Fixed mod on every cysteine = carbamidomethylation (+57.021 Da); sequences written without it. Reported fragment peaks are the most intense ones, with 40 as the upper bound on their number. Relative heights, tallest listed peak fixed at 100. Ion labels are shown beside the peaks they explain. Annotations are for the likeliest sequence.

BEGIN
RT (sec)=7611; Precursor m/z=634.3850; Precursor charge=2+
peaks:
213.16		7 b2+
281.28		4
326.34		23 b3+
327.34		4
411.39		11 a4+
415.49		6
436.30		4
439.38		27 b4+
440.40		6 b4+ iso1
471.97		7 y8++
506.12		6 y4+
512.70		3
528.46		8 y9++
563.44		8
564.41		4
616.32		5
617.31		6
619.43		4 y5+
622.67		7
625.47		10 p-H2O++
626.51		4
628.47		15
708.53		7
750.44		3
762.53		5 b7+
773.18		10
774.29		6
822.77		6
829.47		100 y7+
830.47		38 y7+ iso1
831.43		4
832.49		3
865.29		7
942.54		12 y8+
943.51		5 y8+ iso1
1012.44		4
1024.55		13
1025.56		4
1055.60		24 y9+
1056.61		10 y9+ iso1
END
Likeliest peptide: LVIIPLITDDR (very strong, 99%)
Theoretical neutral mass: 1266.7547 Da; Error: +0.6 ppm; Share of listed intensity explained: 69%; Cleavage: one end was not made by the enzyme

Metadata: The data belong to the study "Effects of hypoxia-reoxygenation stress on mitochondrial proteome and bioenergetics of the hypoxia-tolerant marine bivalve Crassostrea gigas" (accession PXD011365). Organism of origin: Magallana gigas. Conditions of this sample: material: gill mitochondria; extract: phosphoprotein-enriched mitochondrial proteins. Digestion was done with trypsin. The technique used to fragment the peptides was CID. Low-resolution MS/MS; allow 0.5 m/z on fragment masses.